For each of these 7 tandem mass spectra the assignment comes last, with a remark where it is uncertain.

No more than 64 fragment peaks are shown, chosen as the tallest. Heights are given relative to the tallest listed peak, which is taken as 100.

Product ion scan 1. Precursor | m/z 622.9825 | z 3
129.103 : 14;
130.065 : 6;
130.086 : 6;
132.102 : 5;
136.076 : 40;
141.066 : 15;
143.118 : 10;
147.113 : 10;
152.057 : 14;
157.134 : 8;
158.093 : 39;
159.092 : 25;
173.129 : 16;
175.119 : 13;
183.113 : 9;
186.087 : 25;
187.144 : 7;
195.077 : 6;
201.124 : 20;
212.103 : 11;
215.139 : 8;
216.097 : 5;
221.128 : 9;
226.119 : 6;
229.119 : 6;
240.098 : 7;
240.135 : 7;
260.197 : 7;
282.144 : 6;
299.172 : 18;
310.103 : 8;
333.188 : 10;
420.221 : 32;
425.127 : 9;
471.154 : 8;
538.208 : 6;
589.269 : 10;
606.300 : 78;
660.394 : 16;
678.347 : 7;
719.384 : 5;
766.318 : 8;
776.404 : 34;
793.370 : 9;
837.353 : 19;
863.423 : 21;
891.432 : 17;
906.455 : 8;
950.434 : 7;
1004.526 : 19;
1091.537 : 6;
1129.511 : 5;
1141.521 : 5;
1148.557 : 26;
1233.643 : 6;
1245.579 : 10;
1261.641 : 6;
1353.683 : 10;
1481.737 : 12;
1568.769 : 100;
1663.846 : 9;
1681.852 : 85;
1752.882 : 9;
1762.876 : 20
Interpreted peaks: 1568.769 = y_14, 1681.852 = y_15, 606.300 = y_5, 158.093 = a_2, 776.404 = y_7, 420.221 = y_4, 1148.557 = b_11, 186.087 = b_2, 159.092 = immonium W, 863.423 = b_8, 201.124 = internal-LS, 1004.526 = y_9, 299.172 = b_3, 891.432 = y_8, 173.129 = internal-LS-CO, 175.119 = y_1, 1481.737 = y_13, 589.269 = y_5-NH3, 333.188 = y_3, 1353.683 = y_12, 1752.882 = y_16, 1663.846 = y_15-H2O, 183.113 = internal-LS-H2O, 1091.537 = b_10, 1233.643 = a_12, 229.119 = internal-ID, 1261.641 = b_12, 282.144 = b_3-NH3, 216.097 = internal-SQ, 719.384 = y_6, 1141.521 = y_10
Possible peptides:
#1 NALSQIVDIDGIWSGTR plus a sodium ion in place of a proton (+21.982 Da), site not determined (prob. 0.90)
Measured neutral mass: 1865.926 Da

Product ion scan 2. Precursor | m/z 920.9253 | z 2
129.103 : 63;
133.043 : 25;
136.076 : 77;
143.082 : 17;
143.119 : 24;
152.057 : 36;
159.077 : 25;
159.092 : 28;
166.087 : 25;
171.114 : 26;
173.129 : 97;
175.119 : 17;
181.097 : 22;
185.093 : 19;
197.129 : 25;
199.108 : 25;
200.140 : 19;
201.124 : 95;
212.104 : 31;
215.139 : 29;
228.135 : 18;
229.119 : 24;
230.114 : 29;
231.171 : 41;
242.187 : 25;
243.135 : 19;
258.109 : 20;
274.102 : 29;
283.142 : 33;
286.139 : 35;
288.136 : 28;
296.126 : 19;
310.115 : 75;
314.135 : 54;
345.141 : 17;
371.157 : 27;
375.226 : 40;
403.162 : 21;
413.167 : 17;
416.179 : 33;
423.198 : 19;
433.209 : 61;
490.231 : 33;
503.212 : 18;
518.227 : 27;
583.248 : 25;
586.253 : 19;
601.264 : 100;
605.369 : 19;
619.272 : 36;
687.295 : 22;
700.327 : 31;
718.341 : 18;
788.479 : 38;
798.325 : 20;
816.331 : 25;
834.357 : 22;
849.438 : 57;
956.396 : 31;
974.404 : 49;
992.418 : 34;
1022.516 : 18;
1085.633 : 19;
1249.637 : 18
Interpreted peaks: 849.438 = y_8, 314.135 = internal-PTD, 974.404 = b_11-H2O, 231.171 = y_2, 619.272 = internal-PTDGFT, 992.418 = b_11, 283.142 = b_4-H2O, 416.179 = b_5, 212.104 = b_3-H2O, 230.114 = b_3, 371.157 = internal-PTDG, 518.227 = internal-PTDGF, 834.357 = b_9, 687.295 = b_8-H2O, 586.253 = b_7-H2O, 296.126 = internal-PTD-H2O, 503.212 = b_6, 143.082 = b_2, 345.141 = internal-ASAD
Possible peptides:
#1 AASADSTTEGTPTDGFTVL (prob. 0.90)
Share of listed intensity explained: 28%
Measured neutral mass: 1839.836 Da

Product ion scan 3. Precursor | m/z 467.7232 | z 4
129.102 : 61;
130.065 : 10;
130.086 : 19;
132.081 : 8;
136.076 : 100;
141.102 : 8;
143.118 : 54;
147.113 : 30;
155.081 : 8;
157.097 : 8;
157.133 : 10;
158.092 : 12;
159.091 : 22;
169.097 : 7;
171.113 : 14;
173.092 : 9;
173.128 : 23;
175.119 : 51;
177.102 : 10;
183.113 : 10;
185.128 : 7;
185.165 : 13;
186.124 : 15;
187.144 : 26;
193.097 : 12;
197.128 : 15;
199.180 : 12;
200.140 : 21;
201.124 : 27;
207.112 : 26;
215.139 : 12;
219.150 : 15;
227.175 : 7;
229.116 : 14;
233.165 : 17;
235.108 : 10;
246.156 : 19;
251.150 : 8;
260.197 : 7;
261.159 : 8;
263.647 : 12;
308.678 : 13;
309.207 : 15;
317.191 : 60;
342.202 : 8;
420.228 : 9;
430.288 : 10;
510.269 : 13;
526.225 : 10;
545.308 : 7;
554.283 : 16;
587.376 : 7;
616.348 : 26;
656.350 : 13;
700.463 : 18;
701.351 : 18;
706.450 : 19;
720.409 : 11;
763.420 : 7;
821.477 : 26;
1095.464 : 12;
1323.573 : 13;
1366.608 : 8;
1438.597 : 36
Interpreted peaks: 129.102 = a_2, 317.191 = y_3, 175.119 = y_1, 1438.597 = b_14, 246.156 = y_2, 186.124 = a_3, 1323.573 = b_13, 1095.464 = b_11, 158.092 = y_1-NH3, 157.097 = b_2, 545.308 = y_5
Possible peptides:
#1 GVGIISEGNETVEDIAAR and a calcium ion in place of two protons (+37.947 Da), position not fixed by the fragments (prob. 0.40)
Measured neutral mass: 1866.864 Da

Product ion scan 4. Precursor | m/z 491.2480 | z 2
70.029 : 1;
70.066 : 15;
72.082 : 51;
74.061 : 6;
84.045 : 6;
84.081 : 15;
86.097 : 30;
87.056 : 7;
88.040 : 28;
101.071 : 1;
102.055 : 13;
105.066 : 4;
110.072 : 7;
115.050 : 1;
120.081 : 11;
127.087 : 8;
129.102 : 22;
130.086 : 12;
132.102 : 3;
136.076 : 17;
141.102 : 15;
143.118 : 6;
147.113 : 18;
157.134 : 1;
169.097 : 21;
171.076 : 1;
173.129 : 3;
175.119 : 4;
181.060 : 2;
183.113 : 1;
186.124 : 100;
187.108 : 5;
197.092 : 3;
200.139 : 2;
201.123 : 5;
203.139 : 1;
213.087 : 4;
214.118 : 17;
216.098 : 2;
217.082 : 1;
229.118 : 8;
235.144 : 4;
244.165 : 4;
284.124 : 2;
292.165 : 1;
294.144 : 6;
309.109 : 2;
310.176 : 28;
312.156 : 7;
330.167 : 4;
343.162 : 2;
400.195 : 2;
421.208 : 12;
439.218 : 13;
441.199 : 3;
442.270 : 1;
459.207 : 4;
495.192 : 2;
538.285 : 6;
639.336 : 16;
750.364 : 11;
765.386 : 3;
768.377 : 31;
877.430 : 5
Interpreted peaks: 186.124 = a_2, 72.082 = immonium V, 768.377 = y_6, 310.176 = y_2, 129.102 = y_1-H2O, 147.113 = y_1, 214.118 = b_2, 136.076 = immonium Y, 639.336 = y_5, 84.081 = immonium K-NH3, 102.055 = immonium E, 439.218 = y_3, 421.208 = y_3-H2O, 130.086 = y_1-NH3, 750.364 = y_6-H2O, 229.118 = internal-VE, 87.056 = a_1, 312.156 = internal-VET-H2O, 84.045 = immonium E-H2O, 538.285 = y_4, 74.061 = immonium T, 201.123 = internal-TV, 459.207 = internal-ETVE, 330.167 = internal-VET, 197.092 = b_2-NH3, 173.129 = internal-TV-CO, 343.162 = b_3, 292.165 = y_2-H2O, 183.113 = internal-TV-H2O
Possible peptides:
#1 NVETVEYK (prob. 0.99)
Share of listed intensity explained: 68%
Measured neutral mass: 980.481 Da

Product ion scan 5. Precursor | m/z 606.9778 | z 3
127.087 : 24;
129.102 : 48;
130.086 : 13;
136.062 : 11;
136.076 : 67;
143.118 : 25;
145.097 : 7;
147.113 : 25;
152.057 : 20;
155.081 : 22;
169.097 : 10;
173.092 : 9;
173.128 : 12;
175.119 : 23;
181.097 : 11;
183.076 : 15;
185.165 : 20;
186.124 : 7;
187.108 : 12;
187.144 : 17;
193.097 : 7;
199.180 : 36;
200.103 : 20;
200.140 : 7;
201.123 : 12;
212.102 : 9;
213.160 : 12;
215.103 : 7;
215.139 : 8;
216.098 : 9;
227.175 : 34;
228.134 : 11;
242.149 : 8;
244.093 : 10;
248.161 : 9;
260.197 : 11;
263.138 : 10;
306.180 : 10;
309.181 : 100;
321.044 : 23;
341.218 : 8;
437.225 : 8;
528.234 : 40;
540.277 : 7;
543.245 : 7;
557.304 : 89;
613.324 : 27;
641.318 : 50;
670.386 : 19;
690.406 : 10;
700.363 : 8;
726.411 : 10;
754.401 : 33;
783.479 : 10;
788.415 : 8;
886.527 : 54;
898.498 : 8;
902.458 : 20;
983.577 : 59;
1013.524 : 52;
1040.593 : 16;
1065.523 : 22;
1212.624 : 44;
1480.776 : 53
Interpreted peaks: 136.076 = immonium Y, 641.318 = b_5, 129.102 = y_1-H2O, 528.234 = b_4, 754.401 = b_6, 613.324 = a_5, 147.113 = y_1, 1065.523 = y_9, 902.458 = y_8, 187.144 = y_3²⁺, 130.086 = y_1-NH3, 260.197 = y_2, 726.411 = a_6, 788.415 = y_7
Possible peptides:
#1 (+57.02)-RGPC(+57.02)IIYNEDNGIIK (prob. 0.70)
Measured neutral mass: 1817.912 Da

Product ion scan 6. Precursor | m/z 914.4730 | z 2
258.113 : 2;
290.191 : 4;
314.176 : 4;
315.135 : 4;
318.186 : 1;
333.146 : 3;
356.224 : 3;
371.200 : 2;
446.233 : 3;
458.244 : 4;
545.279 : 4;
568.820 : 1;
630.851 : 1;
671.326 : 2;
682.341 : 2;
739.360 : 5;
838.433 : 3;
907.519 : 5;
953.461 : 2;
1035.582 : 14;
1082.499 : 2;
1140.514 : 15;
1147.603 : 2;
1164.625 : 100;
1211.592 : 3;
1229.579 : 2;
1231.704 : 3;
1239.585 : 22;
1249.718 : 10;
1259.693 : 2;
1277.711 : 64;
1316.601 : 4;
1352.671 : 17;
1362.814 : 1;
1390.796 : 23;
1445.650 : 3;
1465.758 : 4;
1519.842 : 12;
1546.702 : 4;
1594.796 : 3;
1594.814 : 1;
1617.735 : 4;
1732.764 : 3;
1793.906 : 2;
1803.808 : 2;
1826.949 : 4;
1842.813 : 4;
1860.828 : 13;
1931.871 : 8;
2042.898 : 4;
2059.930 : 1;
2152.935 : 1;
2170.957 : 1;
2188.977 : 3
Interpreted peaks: 1239.585 = y_9, 1352.671 = y_10, 1465.758 = y_11, 1826.949 = p, 838.433 = y_6
Possible peptides:
#1 FVDILTNWYVRMNR as its M+1 isotope (prob. 0.60)
Measured neutral mass: 1826.931 Da (M+1 peak)

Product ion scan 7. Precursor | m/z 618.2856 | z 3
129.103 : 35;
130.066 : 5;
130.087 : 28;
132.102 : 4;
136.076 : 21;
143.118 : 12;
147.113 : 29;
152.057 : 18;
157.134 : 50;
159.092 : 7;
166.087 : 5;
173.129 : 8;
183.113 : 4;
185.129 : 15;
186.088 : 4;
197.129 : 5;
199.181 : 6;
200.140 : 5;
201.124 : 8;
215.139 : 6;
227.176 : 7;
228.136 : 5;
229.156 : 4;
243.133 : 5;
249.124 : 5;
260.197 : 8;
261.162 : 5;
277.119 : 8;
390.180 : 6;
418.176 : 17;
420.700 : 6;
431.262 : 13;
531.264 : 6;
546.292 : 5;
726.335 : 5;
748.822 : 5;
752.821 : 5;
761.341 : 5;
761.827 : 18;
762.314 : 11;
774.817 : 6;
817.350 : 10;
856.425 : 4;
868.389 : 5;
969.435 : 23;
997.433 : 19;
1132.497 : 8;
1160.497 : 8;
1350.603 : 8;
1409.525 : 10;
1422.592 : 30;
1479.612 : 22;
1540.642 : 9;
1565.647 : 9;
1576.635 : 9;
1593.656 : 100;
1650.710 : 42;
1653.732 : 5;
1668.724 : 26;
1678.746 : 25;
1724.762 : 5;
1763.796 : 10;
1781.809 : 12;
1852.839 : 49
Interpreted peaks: 1593.656 = b_13, 157.134 = a_2, 1852.839 = p, 1650.710 = y_13-H2O, 129.103 = y_1-H2O, 1422.592 = b_11, 147.113 = y_1, 130.087 = y_1-NH3, 1668.724 = y_13, 969.435 = a_8, 1479.612 = b_12, 136.076 = immonium Y, 997.433 = b_8, 185.129 = b_2, 431.262 = y_4, 1781.809 = y_14, 1763.796 = y_14-H2O, 1576.635 = b_13-NH3, 1160.497 = b_9, 260.197 = y_2, 1132.497 = a_9, 200.140 = internal-NL-CO, 261.162 = internal-FL, 228.136 = internal-NL, 546.292 = y_5, 868.389 = b_7, 856.425 = y_7
Possible peptides:
#1 ALEQFLQEYFDGNLK with a calcium ion in place of two protons (+37.947 Da); the site is not settled (prob. 0.90)
Measured neutral mass: 1851.835 Da

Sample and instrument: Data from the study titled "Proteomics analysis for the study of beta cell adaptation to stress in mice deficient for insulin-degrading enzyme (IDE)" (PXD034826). This sample is of Mus musculus origin. The protein sample was treated with trypsin for digestion. MS/MS acquired on timsTOF. Multiply charged fragments may be listed at their singly charged m/z, since the data were charge-deconvoluted.